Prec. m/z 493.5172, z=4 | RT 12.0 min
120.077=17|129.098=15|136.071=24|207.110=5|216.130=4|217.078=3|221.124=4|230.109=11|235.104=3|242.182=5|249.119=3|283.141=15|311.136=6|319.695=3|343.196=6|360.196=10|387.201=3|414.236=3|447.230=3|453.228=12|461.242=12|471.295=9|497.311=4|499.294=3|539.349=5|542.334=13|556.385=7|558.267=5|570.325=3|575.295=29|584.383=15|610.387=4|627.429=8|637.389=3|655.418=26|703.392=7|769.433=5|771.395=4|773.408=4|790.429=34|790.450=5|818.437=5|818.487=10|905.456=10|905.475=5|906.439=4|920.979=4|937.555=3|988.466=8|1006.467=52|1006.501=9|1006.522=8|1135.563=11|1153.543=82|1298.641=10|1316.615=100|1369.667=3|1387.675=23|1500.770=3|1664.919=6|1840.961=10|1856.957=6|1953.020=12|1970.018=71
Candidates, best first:
1. LKTQLAYFTDSKNTGRQ (0.99)
Modifications: none | Theoretical neutral mass: 1970.0221 Da | Intensity explained: 59% | Protein match: N-acetylglucosamine-1-phosphotransferase subunits alpha/beta (GNPTAB, Q3T906) | Location: 910-926 | Species: Homo sapiens | Neutral mass: 1970.040 Da
What each peak is: 360.196 -> y3, 461.242 -> y4, 575.295 -> y5, 703.392 -> y6, 790.429 -> y7, 905.456 -> y8, 453.228 -> y8^2, 1006.501 -> y9, 1153.543 -> y10, 1316.615 -> y11, 1387.675 -> y12, 1500.770 -> y13, 242.182 -> b2, 471.295 -> b4, 584.383 -> b5, 655.418 -> b6, 818.487 -> b7, 558.267 -> y5-17, 343.196 -> y6-18^2, 773.408 -> y7-17, 387.201 -> y7-17^2, 988.466 -> y9-18, 1135.563 -> y10-18, 1298.641 -> y11-18, 1369.667 -> y12-18, 1840.961 -> y16-17, 920.979 -> y16-17^2, 319.695 -> b6-17^2, 556.385 -> a5, 627.429 -> a6, 414.236 -> int. TQLA

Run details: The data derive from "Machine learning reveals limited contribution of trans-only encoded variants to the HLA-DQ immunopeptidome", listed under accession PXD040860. Source species: Homo sapiens. Recorded for this sample: run type: fraction series; strain: IHW09061; material: HLA-homozygous B lymphoblastoid cells; medium: RPMI with 15% fetal bovine serum and sodium pyruvate; extract: HLA-DQ-bound peptides (SPVL3 antibody affinity eluate); fraction: RP-HPLC fraction 19. Which protease was used? None; the peptides were measured undigested. The peptides were measured on TripleTOF 5600.